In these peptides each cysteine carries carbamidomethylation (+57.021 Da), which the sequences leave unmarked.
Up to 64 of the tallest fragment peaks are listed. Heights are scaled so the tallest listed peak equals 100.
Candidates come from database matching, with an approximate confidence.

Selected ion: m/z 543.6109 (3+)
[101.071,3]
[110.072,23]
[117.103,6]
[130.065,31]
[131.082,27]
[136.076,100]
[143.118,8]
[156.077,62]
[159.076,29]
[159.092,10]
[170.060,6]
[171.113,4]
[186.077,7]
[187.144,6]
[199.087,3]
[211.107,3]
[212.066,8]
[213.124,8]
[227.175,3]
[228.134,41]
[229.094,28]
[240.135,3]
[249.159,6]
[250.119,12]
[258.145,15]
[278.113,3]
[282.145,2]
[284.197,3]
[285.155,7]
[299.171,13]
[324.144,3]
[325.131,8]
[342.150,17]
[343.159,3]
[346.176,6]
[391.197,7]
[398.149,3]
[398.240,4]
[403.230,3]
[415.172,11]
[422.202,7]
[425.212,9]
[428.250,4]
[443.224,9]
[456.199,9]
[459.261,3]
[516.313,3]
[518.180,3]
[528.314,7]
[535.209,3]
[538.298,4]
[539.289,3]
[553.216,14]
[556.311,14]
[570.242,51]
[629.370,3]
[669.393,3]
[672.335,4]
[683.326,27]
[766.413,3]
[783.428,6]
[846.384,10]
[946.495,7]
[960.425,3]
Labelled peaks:
  101.071 Imm-Q
  110.072 Imm-H
  131.082 a2
  136.076 Imm-Y
  143.118 AV-CO internal
  156.077 y1
  159.076 b2
  159.092 Imm-W
  171.113 AV internal
  227.175 LL internal
  228.134 VQ internal
  229.094 NN internal
  240.135 b3-H2O
  250.119 NY-CO internal
  258.145 b3
  278.113 NY internal
  284.197 GLL internal
  285.155 VQG internal
  299.171 AVQ internal
  324.144 y2-H2O
  391.197 LNY internal
  398.240 VQGL internal
  415.172 NNW internal
  425.212 b5-H2O
  443.224 b5
  456.199 y3
  528.314 a6
  538.298 b6-H2O
  539.289 b6-NH3
  553.216 y4-NH3
  556.311 b6
  570.242 y4
  669.393 b7
  683.326 y5
  766.413 b8-NH3
  783.428 b8
  846.384 y6
  946.495 b9
  960.425 y7
Peptide call: SAVQGLLNYINNWH, confident
Mass error: +0.1 ppm
Source protein: Izumo sperm-egg fusion protein 4 (IZUMO4, Q1ZYL8)
Measured neutral mass: 1627.811 Da

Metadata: Organism of origin: Homo sapiens. Recorded for this sample: material: ejaculated spermatozoa. Fragmented using HCD.